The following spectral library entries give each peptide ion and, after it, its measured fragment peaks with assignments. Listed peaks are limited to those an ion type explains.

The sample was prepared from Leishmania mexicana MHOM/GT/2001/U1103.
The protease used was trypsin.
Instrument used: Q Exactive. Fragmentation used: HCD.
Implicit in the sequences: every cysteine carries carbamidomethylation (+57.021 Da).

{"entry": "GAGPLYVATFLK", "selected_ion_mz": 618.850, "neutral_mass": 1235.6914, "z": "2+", "peak_list": [[841.482,999,"y7+"],[678.420,665,"y6+"],[260.197,555,"y2+"],[579.351,547,"y5+"],[508.312,436,"y4+"],[954.564,398,"y8+"],[407.267,352,"y3+"],[268.165,334,"internal GPL"],[302.150,322,"internal ATF-H2O"],[374.207,192,"internal PLY"],[320.161,167,"internal ATF"],[435.223,139,"internal YVAT"],[283.140,121,"b4+"],[255.147,120,"a4+"],[362.208,117,"internal TFL"],[433.246,111,"internal ATFL"],[226.119,105,"internal AGP"],[334.174,103,"internal YVA"],[812.434,102,"b9-H2O+"],[186.088,94,"b3+"],[378.213,92,"b5-H2O+"],[242.186,87,"y2-H2O+"]]}
Estimated probability: 0.90